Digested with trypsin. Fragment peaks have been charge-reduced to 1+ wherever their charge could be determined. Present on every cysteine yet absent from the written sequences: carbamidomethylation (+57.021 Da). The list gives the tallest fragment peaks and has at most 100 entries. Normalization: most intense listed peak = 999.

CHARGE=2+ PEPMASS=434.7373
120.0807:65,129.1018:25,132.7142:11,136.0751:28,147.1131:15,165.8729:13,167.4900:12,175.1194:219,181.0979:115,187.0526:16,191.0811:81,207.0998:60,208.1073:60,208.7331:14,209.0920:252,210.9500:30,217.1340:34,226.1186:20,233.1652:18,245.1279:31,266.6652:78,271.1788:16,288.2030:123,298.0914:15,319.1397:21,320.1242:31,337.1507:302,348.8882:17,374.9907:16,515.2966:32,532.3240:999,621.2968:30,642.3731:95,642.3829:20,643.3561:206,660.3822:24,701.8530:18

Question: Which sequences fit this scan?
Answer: (pyro)-QPQPFLR
Estimated confidence: 95%

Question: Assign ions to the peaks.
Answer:
- 532.3240: y4+
- 337.1507: b3+
- 209.0920: b2+
- 175.1194: y1+
- 643.3561: y5-NH3+
- 288.2030: y2+
- 181.0979: a2+
- 191.0811: b2-H2O+
- 266.6652: y4++
- 120.0807: immonium F
- 217.1340: internal PF-CO
- 515.2966: y4-NH3+
- 320.1242: b3-NH3+
- 245.1279: internal PF
- 660.3822: y5+
- 319.1397: b3-H2O+
- 226.1186: internal PQ
- 271.1788: y2-NH3+

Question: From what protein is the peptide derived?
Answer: Bifunctional glutamate/proline--tRNA ligase (LOC118275379, A0A9R0DQN4, Spodoptera frugiperda), residues 1339 to 1345; the same sequence is also encoded elsewhere (other genes: 2).

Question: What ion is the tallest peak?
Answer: That's y4+ at m/z 532.3240, in other words the last 4 residues (PFLR), charge 1+.

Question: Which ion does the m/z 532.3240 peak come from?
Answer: m/z 532.3240 is due to y4+, that is, the last 4 residues (PFLR), charge 1+.

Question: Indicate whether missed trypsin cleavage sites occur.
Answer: The peptide contains none.